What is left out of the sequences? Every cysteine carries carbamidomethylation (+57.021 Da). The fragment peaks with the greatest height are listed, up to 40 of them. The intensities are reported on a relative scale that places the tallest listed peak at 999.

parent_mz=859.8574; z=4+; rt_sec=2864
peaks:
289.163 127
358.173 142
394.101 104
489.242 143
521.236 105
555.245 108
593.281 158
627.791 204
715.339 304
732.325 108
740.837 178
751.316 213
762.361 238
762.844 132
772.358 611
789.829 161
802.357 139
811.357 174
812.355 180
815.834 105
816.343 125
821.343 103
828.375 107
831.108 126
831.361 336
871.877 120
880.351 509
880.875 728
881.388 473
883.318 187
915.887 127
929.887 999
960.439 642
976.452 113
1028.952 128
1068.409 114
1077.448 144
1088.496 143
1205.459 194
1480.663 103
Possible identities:
  RSS(ph)EEVDGQHPAQEEVPES(ph)PQTSGPEAENR	possible
  RS(ph)SEEVDGQHPAQEEVPES(ph)PQTSGPEAENR	possible
Species: Homo sapiens | Precursor neutral mass: 3435.400 Da
What each peak is (best match): y2 = 289.163; y4 = 489.242; y6 = 715.339; y6++ = 358.173; y7 = 772.358; y9 = 960.439; y10 = 1088.496; y11++ = 593.281; y14++ = 789.829; b7 = 883.318; b9 = 1068.409; b10 = 1205.459; b13++ = 751.316; b14++ = 815.834; b15++ = 880.351; b16++ = 929.887; y12-H3PO4++ = 627.791; y14-H3PO4 = 1480.663; y14-H3PO4++ = 740.837; b15-H3PO4++ = 831.361; b19-H3PO4++ = 1077.448; PES(ph) internal = 394.101; PAQEE internal = 555.245

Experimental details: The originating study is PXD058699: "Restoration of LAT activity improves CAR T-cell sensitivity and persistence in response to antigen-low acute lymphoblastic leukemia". Sampled organism(s): Homo sapiens. Recorded for this sample: strain: Jurkat (CD22BBz CAR clone) co-incubated with NALM6; material: cells; time: 15 min co-incubation; extract: phosphopeptides (TiO2 and Fe-NTA enrichment); fraction: high pH fraction 6. Proteolysis was carried out with trypsin. Data were collected with HCD fragmentation on Q Exactive HF-X.